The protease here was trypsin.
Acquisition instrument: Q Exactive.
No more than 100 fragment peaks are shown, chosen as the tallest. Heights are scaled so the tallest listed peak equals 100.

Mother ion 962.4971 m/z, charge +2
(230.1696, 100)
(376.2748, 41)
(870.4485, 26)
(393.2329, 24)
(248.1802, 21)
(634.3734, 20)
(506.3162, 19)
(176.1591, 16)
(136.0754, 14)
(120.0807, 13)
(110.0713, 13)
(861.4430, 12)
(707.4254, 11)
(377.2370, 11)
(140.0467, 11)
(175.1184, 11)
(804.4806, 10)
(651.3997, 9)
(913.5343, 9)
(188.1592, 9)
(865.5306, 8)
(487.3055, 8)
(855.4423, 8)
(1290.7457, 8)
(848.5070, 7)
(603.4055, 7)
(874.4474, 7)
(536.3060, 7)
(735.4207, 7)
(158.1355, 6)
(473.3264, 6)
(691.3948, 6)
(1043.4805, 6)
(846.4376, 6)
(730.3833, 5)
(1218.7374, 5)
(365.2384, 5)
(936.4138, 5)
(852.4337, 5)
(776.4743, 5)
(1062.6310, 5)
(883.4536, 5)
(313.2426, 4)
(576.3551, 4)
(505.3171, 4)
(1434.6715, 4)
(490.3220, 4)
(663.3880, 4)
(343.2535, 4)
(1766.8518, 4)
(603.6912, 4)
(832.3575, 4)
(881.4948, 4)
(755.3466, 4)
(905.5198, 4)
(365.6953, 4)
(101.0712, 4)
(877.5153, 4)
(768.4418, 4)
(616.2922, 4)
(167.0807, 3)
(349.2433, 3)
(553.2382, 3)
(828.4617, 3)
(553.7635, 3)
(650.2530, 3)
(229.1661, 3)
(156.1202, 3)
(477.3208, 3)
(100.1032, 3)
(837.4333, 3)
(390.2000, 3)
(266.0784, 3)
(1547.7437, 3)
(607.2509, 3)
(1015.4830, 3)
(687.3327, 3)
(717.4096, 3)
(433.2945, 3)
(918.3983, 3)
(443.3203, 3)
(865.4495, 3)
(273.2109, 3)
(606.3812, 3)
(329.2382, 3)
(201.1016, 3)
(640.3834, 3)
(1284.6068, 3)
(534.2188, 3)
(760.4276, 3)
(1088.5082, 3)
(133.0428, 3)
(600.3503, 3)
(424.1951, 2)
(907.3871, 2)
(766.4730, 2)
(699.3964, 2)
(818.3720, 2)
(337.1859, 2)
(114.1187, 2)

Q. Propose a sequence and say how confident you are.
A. (+229.16)-FLLYDC(+57.02)DQYTK(+229.16) [very strong, 99%]

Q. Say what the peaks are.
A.
376.2748,y1
477.3208,y2
640.3834,y3
768.4418,y4
1434.6715,y9
1547.7437,y10
377.2370,b1
490.3220,b2
603.4055,b3
766.4730,b4
881.4948,b5
1284.6068,b8
865.4495,y5-H2O
349.2433,a1
101.0712,Q immonium
120.0807,F immonium
133.0428,C(cam) immonium
136.0754,Y immonium
230.1696,tag ion

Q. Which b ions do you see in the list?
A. b1, b2, b3, b4, b5 and b8.